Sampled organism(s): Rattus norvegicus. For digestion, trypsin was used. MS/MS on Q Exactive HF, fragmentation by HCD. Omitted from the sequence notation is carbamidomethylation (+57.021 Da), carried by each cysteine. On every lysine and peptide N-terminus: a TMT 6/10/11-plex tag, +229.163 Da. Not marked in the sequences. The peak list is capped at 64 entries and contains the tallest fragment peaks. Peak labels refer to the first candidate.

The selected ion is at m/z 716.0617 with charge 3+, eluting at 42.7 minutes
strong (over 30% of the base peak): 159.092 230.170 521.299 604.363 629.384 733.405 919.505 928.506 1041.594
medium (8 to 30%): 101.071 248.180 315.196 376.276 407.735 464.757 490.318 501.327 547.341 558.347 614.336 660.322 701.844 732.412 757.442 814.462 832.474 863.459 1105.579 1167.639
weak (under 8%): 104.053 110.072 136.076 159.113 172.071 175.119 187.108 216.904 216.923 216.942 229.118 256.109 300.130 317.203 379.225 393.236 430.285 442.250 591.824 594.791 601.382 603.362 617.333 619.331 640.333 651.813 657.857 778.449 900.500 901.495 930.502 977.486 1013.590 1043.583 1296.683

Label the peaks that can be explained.
101.071 imm. Q, 159.092 imm. W, 159.113 internal SV-28, 172.071 internal GN, 187.108 internal SV, 229.118 internal VE, 230.170 cleaved tag, 300.130 internal QGN, 317.203 b1, 376.276 y1, 407.735 y6-18(2+), 430.285 b2, 490.318 y2, 501.327 b3, 547.341 y3, 558.347 b4, 604.363 y4, 629.384 b5, 657.857 y10-18(2+), 733.405 y5, 757.442 b6, 814.462 b7, 832.474 y6, 901.495 y7-18, 919.505 y7, 928.506 b8, 1013.590 a9, 1041.594 b9, 1105.579 y8, 1296.683 b11-18

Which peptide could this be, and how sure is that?
SLAGAQGNLWSVEGGNK
Estimated probability: 99%

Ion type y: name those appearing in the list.
y1, y2, y3, y4, y5, y6, y7 and y8.

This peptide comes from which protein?
Pcyox1l protein (Pcyox1l, B5DEI0), residues 231 to 247; the same sequence is also encoded elsewhere (other genes: 1).

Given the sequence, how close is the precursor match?
The theoretical value, m/z 716.0601, yields a relative error of +2.3 ppm.